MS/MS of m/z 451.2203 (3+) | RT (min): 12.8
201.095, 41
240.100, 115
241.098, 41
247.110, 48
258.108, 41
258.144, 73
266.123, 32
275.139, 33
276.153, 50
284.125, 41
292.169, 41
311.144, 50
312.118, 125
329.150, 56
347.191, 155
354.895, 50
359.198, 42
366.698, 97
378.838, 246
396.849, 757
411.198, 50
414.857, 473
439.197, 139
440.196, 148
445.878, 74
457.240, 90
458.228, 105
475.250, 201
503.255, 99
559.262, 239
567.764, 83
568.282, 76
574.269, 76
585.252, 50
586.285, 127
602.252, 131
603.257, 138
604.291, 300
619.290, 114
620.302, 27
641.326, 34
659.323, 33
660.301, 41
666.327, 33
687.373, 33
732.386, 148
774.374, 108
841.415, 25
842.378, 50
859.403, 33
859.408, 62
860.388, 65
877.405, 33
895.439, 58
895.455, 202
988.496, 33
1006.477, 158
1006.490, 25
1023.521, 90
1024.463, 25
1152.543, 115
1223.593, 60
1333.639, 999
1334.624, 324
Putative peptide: QAEQYKEQAEK (99%)
Mods: none; Formula: C57H90N16O22; Theoretical neutral mass: 1350.6416 Da; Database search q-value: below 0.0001; Measured neutral mass: 1350.639 Da
Identified fragments: y2-H2O (258.144); y2 (276.153); b3-NH3 (312.118); b3 (329.150); y3 (347.191); y6++ (366.698); b4-H2O (439.197); y4-H2O (457.240); y4-NH3 (458.228); y4 (475.250); y8-H2O++ (503.255); y9-H2O++ (567.764); y5-H2O (586.285); b5-H2O (602.252); y5 (604.291); y6 (732.386); b7-H2O (859.403); b7-NH3 (860.388); b7 (877.405); y7 (895.455); y8-NH3 (1006.490); y8 (1023.521); y9 (1152.543); y10 (1223.593)

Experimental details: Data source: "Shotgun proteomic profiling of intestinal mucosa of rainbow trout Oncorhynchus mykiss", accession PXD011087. The sample was prepared from Oncorhynchus mykiss. Recorded for this sample: material: posterior intestinal mucosa; treatment: mock exposure (sterile tryptic soya broth); time: 3 days post exposure; extract: FASP tryptic digest. Proteins were cut into peptides with trypsin. Measured on TripleTOF 5600.